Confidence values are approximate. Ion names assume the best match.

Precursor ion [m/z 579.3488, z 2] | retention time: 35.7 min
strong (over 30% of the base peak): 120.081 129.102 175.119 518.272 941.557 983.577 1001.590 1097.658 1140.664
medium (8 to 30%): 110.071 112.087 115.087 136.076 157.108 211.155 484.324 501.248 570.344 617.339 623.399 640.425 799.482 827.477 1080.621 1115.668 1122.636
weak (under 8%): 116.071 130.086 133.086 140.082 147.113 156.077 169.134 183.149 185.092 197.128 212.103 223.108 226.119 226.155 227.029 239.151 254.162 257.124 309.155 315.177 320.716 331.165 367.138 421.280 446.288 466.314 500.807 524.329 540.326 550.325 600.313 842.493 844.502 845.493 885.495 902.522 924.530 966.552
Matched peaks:
Imm-R-NH3	112.087
Imm-F	120.081
y1-H2O	157.108
int. VP-CO	169.134
y1	175.119
int. VP	197.128
b2-NH3	239.151
y5^2	320.716
int. VPIR	466.314
b4-NH3	501.248
b4	518.272
y4-NH3	524.329
parent-H2O^2	570.344
b5-NH3	600.313
b5	617.339
y5-NH3	623.399
y5	640.425
a7	799.482
b7	827.477
y7-NH3	885.495
y7	902.522
b8-NH3	966.552
b8	983.577
y8	1001.590
Possible identities: {"RVFDVPIRR": "confident"}
Chemical formula: C52H88N18O12
Theoretical neutral mass: 1156.6829 Da
Precursor mass error: +0.1 ppm
Explained intensity: 48%
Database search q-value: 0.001
From protein: F-box only protein 3 (FBXO3, Q9UK99)
Taxon: Homo sapiens
Order not fixed by the main ion series: F3-D4, P6-I7

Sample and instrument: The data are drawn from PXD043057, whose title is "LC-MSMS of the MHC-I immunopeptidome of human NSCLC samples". Sample origin: Homo sapiens. The sample: material: lung tumor tissue; clinical group: non-small cell lung carcinoma; extract: MHC class I immunoprecipitation (W6/32), eluted peptides. Measurement was carried out with no protease digestion. Run on orbitrap.